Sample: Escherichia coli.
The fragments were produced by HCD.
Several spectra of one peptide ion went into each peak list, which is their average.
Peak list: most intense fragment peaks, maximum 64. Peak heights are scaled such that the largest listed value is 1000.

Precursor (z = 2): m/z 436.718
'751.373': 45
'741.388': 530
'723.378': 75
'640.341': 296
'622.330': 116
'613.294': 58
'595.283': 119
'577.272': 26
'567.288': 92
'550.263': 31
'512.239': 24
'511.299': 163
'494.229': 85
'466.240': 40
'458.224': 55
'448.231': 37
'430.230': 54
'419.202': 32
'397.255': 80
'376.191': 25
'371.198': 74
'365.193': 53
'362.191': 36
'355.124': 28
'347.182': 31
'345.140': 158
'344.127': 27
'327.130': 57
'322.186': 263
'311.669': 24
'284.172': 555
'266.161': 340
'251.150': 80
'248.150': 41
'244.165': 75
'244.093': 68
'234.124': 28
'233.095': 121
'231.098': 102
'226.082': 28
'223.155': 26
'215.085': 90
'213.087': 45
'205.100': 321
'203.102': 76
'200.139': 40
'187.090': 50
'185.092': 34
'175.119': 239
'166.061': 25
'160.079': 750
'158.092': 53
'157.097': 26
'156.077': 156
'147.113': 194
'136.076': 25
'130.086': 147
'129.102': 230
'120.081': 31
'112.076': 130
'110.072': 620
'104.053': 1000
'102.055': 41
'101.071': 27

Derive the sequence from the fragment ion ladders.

For the precursor at m/z 436.718 in charge state 2+, the neutral mass is 871.421 Da.

We read the y series from the C-terminus, starting from water plus a proton (19.018):
y1 147.113: +128.095 = K
y2 284.172: +137.059 = H
y3 397.255: +113.083 = L/I
y4 511.299: +114.044 = N
y5 640.341: +129.042 = E
y6 741.388: +101.047 = T
From the final y ion to the whole peptide (MH+): 131.04 = M

The matching sequence is MTENIHK, which has a calculated mass of 871.422 Da. Caveat: nothing in these steps tells L from I.

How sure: secure, 99%
Fragment ions:
| m/z | ion |
|---|---|
| 102.055 | immonium E |
| 104.053 | immonium M |
| 110.072 | immonium H |
| 129.102 | y1-H2O |
| 130.086 | y1-NH3 |
| 147.113 | y1 |
| 203.102 | internal TE-CO |
| 205.100 | a2 |
| 213.087 | internal TE-H2O |
| 215.085 | b2-H2O |
| 223.155 | internal IH-CO |
| 226.082 | internal EN-H2O |
| 231.098 | internal TE |
| 233.095 | b2 |
| 244.093 | internal EN |
| 251.150 | internal IH |
| 266.161 | y2-H2O |
| 284.172 | y2 |
| 311.669 | y5-H2O²⁺ |
| 327.130 | internal TEN-H2O |
| 344.127 | b3-H2O |
| 345.140 | internal TEN |
| 362.191 | y6-H2O²⁺ |
| 365.193 | internal NIH |
| 371.198 | y6²⁺ |
| 397.255 | y3 |
| 458.224 | internal TENI |
| 494.229 | internal ENIH |
| 511.299 | y4 |
| 622.330 | y5-H2O |
| 640.341 | y5 |
| 723.378 | y6-H2O |
| 741.388 | y6 |